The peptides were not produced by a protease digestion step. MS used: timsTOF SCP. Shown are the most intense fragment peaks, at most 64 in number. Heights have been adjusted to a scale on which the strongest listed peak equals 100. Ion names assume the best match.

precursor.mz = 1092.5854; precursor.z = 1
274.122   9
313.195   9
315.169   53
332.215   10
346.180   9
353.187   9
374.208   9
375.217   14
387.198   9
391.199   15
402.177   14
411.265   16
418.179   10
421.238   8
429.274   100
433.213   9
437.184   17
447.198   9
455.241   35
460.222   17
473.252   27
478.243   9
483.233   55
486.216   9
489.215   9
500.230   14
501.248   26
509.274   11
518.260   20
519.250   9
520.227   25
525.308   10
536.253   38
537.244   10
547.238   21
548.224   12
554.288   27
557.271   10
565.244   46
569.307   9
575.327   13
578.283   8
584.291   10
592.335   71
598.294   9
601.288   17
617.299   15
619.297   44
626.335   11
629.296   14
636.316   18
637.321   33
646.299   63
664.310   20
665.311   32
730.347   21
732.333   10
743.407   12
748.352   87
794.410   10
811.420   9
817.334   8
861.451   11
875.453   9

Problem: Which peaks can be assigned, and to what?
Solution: 332.215 y3 | 429.274 y4 | 592.335 y5 | 315.169 b3 | 501.248 b4 | 664.310 b5 | 411.265 y4-H2O | 483.233 b4-H2O | 646.299 b5-H2O | 473.252 a4 | 636.316 a5 | 374.208 int(YPI) | 402.177 int(QSW) | 437.184 int(SWY) | 447.198 int(WYP) | 565.244 int(QSWY)

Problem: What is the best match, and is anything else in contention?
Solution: VQSWYPITV
Confidence: 99%

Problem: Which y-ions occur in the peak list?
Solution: y3, y4 and y5.

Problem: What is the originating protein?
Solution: Nicotinamide phosphoribosyltransferase (NAMPT, P43490), residues 153 to 161.

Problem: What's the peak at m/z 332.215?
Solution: Ion: y3. m/z: 332.215. Corresponds to the last 3 residues (ITV), charge 1+.